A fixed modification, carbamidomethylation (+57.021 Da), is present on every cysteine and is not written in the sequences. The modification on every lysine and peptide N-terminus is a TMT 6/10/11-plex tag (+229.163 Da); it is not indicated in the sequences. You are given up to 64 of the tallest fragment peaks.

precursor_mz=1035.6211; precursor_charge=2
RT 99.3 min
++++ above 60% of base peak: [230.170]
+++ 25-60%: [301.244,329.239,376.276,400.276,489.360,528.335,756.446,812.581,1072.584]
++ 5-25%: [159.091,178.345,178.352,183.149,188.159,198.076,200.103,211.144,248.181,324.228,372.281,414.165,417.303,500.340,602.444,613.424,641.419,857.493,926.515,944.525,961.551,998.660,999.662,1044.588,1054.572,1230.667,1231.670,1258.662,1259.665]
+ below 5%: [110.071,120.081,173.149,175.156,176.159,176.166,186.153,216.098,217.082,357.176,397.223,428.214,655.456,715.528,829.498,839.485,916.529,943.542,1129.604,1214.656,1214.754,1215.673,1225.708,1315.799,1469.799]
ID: VAQLDTSQWPLLLK, 99%
Theoretical neutral mass: 2069.2291 Da | Backbone bonds with an ion: 13 of 13 | Source protein: H/ACA ribonucleoprotein complex subunit DKC1 (Dkc1, Q9ESX5) | Protein positions: 44-57 | Measured neutral mass: 2069.228 Da
Fragment assignments:
159.091	immonium W
183.149	int. PL-CO
200.103	int. AQ
211.144	int. PL
216.098	int. SQ
217.082	int. DT
230.170	intact tag
301.244	a1
324.228	int. PLL
329.239	b1
357.176	int. QLD
372.281	a2
376.276	y1
397.223	int. WPL
400.276	b2
428.214	int. AQLD
489.360	y2
500.340	a3
528.335	b3
602.444	y3
613.424	a4
641.419	b4
715.528	y4
756.446	b5
812.581	y5
829.498	a6
839.485	b6-H2O
857.493	b6
916.529	a7
926.515	b7-H2O
944.525	b7
998.660	y6
999.662	y6 13C
1044.588	a8
1054.572	b8-H2O
1072.584	b8
1230.667	a9
1231.670	a9 13C
1258.662	b9

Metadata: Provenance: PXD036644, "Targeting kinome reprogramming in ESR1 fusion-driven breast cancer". Species listed for the study: Homo sapiens and Mus musculus. Sample details: material: patient-derived xenograft tumor; clinical group: ER-positive breast cancer; fraction: 04. Digest: trypsin. Fragmentation: HCD; instrument: LTQ Orbitrap.